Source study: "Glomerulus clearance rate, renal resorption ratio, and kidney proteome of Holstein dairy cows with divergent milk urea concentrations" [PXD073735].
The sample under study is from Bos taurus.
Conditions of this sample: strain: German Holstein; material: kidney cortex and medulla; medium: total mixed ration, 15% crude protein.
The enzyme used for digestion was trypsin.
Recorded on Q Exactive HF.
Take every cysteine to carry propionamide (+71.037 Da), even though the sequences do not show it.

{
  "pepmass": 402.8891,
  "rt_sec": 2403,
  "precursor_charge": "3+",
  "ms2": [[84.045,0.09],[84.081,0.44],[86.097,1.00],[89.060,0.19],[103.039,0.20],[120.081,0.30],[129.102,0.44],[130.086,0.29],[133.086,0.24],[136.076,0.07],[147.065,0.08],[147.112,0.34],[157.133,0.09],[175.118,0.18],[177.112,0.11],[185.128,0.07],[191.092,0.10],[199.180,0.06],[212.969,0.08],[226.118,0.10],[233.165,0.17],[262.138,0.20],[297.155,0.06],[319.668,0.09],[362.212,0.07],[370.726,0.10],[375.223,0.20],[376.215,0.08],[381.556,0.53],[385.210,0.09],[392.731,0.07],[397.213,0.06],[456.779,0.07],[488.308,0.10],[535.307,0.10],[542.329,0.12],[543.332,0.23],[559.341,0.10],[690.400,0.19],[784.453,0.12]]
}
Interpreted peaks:
ion	m/z
y(1)	147.112
y(2)	262.138
y(3)	375.223
y(4)	488.308
y(5)	559.341
y(7)	784.453
y(7)^2	392.731
y(8)^2	456.779
y(1)-H2O	129.102
y(1)-NH3	130.086
precursor-CH4SO^3	381.556
precursor-NH3^3	397.213
internal AL-CO	157.133
internal AL	185.128
internal PQ	226.118
internal PQA	297.155
immonium Q-NH3	84.045
immonium K-NH3	84.081
immonium L/I	86.097
immonium F	120.081
Candidates:
  M[Oxidation]FKPQALLDK: 0.99
Elemental formula: C55H91N13O15S
Calculated mass: 1205.6478 Da
Matched intensity: 65%
Backbone bonds with an ion: 7 of 9
Precursor neutral mass: 1205.645 Da
Order taken from the database: M1-F2, P4-Q5